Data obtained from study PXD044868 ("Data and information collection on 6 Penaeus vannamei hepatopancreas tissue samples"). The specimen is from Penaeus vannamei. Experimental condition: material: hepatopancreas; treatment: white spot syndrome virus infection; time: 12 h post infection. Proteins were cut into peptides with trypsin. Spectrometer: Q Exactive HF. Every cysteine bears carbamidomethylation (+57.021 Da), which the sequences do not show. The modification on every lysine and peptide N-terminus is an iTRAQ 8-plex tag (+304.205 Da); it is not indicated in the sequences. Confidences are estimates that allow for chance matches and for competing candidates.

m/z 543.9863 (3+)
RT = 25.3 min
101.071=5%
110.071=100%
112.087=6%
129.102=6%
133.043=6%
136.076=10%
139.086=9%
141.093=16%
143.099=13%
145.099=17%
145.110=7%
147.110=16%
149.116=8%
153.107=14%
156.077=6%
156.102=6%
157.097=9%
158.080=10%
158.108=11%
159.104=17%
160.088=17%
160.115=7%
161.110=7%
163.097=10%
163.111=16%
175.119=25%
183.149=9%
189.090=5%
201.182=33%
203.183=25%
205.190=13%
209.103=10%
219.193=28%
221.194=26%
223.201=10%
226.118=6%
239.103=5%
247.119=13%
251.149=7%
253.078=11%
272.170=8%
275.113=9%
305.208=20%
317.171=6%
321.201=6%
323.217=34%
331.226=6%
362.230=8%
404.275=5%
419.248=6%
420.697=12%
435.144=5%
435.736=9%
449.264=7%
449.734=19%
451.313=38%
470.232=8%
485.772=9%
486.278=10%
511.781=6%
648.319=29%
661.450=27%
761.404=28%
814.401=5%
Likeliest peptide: NNDLHAPIK (98%)
Mods: only the fixed ones
Precursor mass error: -5.4 ppm
Intensity explained: 30%
Precursor neutral mass: 1628.937 Da
Stretches of unproven order: N2-D3, P7-I8
Peaks accounted for: {"110.07": "immonium H", "451.31": "y1", "648.32": "b3", "761.40": "b4", "661.45": "y3", "305.21": "cleaved tag", "449.73": "b5++", "331.23": "y3++", "419.25": "b1"}